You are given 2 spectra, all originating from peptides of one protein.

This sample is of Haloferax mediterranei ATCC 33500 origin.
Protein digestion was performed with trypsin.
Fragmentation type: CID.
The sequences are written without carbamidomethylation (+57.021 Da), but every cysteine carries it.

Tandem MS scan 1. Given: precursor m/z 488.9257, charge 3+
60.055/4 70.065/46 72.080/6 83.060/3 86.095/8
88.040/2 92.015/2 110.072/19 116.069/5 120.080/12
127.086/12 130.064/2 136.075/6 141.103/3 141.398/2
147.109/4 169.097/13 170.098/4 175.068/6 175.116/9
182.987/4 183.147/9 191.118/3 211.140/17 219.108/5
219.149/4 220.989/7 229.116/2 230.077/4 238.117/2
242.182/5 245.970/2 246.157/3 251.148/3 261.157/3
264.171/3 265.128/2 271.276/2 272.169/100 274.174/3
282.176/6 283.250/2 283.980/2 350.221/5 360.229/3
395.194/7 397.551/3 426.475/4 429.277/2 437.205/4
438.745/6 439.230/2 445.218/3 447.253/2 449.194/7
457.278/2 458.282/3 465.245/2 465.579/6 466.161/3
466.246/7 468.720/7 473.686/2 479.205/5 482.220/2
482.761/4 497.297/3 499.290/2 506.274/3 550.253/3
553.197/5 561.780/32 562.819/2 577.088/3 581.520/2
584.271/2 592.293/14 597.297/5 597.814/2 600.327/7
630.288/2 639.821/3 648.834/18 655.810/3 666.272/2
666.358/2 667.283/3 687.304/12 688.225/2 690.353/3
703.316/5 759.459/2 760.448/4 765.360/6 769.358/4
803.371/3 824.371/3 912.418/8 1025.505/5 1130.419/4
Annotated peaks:
- 175.116: y1 +R
- 272.169: y2 +P
- 630.288: y5 +END
- 687.304: y6 +G
- 824.371: y7 +H
- 592.293: y10^2 +FVL
- 395.194: y10^3
- 648.834: y11^2 +L
- 465.245: y12^3 +P
- 169.097: b2 +AP
- 282.176: b3 +L
- 482.761: b9^2
- 597.297: b11^2 +ND
- 639.821: y11-H2O^2
- 264.171: b3-H2O
- 760.448: b7-H2O
- 141.103: a2
- 230.077: int(ND)
- 251.148: int(LH)
- 261.157: int(LF)
- 360.229: int(LFV)
- 457.278: int(PLFV)
- 70.065: imm(P)
- 72.080: imm(V)
- 86.095: imm(L/I)
- 88.040: imm(D)
- 110.072: imm(H)
- 120.080: imm(F)
Match: APLFVLHGENDPR (very strong)

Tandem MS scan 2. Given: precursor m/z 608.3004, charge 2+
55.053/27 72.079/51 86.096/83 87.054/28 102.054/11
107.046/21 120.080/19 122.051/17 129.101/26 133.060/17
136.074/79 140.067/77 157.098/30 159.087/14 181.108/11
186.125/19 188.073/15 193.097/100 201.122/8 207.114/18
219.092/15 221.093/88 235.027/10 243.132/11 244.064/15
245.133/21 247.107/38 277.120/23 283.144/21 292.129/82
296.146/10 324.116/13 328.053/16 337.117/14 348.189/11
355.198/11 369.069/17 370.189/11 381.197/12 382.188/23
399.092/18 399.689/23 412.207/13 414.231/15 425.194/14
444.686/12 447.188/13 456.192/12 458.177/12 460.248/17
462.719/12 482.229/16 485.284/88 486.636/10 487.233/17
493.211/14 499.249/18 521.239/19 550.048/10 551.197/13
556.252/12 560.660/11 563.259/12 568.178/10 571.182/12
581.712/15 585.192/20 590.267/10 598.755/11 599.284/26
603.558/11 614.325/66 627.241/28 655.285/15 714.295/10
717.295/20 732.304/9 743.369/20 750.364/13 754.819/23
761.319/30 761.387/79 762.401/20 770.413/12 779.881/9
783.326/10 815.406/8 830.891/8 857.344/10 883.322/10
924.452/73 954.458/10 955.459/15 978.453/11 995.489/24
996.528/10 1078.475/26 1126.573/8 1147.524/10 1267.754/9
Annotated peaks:
- 485.284: y4
- 614.325: y5 +E
- 761.387: y6 +F
- 381.197: y6^2
- 924.452: y7 +Y
- 995.489: y8 +A
- 221.093: b2 +GY
- 292.129: b3 +A
- 743.369: y6-H2O
- 978.453: y8-NH3
- 193.097: a2
- 599.284: precursor-H2O^2
- 72.079: imm(V)
- 87.054: imm(N)
- 102.054: imm(E)
- 120.080: imm(F)
- 136.074: imm(Y)
Match: GYAYFEPNVR (strong)

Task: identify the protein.
Dipeptidyl aminopeptidase/acylaminoacyl peptidase (dap2, I3R2R2).

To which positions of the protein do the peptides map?
GYAYFEPNVR (406-415), APLFVLHGENDPR (536-548).

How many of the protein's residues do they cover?
4% coverage, from 23 of 606 residues.